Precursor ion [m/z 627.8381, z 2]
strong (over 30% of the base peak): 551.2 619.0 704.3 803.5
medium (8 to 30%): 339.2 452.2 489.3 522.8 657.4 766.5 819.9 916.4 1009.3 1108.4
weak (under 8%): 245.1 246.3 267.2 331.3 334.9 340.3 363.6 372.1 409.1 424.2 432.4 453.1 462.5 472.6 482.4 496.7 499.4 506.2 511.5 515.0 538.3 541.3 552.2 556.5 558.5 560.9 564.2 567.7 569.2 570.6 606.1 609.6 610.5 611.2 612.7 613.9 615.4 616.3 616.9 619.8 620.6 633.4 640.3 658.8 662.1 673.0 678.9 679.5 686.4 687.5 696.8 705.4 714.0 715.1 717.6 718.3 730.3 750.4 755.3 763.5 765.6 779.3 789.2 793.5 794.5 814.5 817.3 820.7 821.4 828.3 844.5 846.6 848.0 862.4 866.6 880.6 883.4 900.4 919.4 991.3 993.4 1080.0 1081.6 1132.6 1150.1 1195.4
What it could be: no confident match
Precursor neutral mass: 1253.662 Da

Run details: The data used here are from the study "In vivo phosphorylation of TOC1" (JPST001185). Taxon: Arabidopsis thaliana. Myc-tagged TOC1 N-terminus transiently expressed in tobacco leaves, anti-Myc immunoprecipitation, SDS-PAGE, in-gel digestion of bands, LC-MS/MS on LTQ Orbitrap for phosphosite identification. Experimental condition: material: leaf; extract: anti-Myc immunoprecipitate, SDS-PAGE gel band. Protein cleavage by trypsin. The peptides were measured on LTQ Orbitrap. MS2 resolution: low (0.5 m/z tolerance).